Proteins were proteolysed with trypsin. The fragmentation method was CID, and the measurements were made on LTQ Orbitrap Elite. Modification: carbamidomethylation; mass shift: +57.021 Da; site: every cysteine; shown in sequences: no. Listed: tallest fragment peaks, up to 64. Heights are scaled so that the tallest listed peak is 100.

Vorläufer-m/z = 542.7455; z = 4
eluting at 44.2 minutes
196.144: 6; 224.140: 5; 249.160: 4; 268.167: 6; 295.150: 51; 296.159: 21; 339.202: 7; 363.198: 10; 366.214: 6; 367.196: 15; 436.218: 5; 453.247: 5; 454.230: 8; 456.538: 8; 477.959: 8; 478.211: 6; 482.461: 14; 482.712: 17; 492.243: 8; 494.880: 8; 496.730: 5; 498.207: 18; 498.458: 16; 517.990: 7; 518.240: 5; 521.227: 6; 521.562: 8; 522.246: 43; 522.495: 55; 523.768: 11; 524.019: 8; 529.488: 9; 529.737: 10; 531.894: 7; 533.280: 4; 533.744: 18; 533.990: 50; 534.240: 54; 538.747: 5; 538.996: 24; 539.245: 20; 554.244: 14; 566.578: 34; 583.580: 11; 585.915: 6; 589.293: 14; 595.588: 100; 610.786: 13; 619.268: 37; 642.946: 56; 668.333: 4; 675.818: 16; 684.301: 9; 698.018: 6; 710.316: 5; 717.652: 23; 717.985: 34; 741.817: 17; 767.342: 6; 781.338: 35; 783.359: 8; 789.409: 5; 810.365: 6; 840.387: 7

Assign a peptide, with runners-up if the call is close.
QLAASSQDM[+15.9949]IDHEHPESTR 99%

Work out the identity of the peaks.
224.140 [b2-H2O], 295.150 [y5++], 296.159 [b3-NH3], 363.198 [y3], 366.214 [b4-H2O], 367.196 [b4-NH3], 453.247 [b5-H2O], 454.230 [b5-NH3], 456.538 [y11+++], 482.461 [y17++++], 482.712 [y17++++ 13C], 492.243 [y4], 494.880 [y12+++], 496.730 [y8++], 554.244 [y9++], 566.578 [y14+++], 589.293 [y5], 595.588 [y15+++], 610.786 [y10++], 619.268 [y16+++], 642.946 [y17+++], 668.333 [b7-H2O], 684.301 [y11++], 741.817 [y12++], 781.338 [b14-H2O++], 783.359 [b8-H2O]